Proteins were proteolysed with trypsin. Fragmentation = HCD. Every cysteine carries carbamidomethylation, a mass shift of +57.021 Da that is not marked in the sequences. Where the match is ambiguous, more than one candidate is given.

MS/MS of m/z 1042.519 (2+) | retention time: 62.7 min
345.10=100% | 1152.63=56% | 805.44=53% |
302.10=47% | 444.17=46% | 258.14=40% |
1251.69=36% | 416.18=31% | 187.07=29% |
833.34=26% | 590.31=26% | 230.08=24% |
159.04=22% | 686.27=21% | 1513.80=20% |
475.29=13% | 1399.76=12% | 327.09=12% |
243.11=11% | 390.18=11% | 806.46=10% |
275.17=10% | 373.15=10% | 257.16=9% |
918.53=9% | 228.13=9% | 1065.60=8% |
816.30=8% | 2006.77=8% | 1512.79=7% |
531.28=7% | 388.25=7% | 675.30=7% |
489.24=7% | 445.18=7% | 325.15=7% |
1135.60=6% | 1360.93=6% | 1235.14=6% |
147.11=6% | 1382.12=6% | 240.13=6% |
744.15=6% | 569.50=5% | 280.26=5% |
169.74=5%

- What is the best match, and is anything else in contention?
  * (+43.01)-DADVQNFVSFISKDSIQK (high)

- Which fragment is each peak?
  b3	345.10
y10	1152.63
y7	805.44
b4	444.17
y2-NH3	258.14
y11	1251.69
a4	416.18
internal AD	187.07
b7	833.34
y5	590.31
b2	230.08
b1	159.04
b6	686.27
y4	475.29
b3-H2O	327.09
internal QN	243.11
internal QNF	390.18
y2	275.17
y2-H2O	257.16
y8	918.53
internal VQ	228.13
y9	1065.60
b7-NH3	816.30
y13	1512.79
y3	388.25
internal VQNF	489.24
y10-NH3	1135.60
y1	147.11

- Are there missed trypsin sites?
  1, after K13.

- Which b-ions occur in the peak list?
  b1, b2, b3, b4, b6 and b7.